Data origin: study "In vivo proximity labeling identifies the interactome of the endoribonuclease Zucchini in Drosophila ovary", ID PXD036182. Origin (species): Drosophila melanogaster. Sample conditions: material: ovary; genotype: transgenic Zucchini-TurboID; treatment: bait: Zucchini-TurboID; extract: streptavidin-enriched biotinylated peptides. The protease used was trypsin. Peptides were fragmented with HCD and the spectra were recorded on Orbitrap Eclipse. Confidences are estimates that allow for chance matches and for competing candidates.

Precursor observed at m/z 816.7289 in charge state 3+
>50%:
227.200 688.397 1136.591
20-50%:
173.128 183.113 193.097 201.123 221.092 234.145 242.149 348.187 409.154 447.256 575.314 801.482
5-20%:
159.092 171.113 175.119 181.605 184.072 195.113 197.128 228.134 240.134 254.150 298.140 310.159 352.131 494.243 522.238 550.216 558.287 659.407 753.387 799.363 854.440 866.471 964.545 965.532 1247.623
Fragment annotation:
- y2, 234.145
- y3, 348.187
- y4, 447.256
- y5, 575.314
- y6, 688.397
- y7, 801.482
- y8, 964.545
- y10, 1136.591
- b2, 221.092
- b3, 352.131
- b4, 409.154
- b5, 522.238
- y5-NH3, 558.287
- y11-NH3, 1247.623
- a2, 193.097
- a5, 494.243
- int(GI), 171.113
- int(QV), 228.134
- int(LQ), 242.149
Peptide: GYMGIATDFDLQGDYILQVNSK
Conf.: 0.99
Theoretical neutral mass: 2447.1679 Da
Precursor mass error: -1.2 ppm
Share of listed intensity explained: 54%
Bond coverage: 12 of 21
Observed mass: 2447.165 Da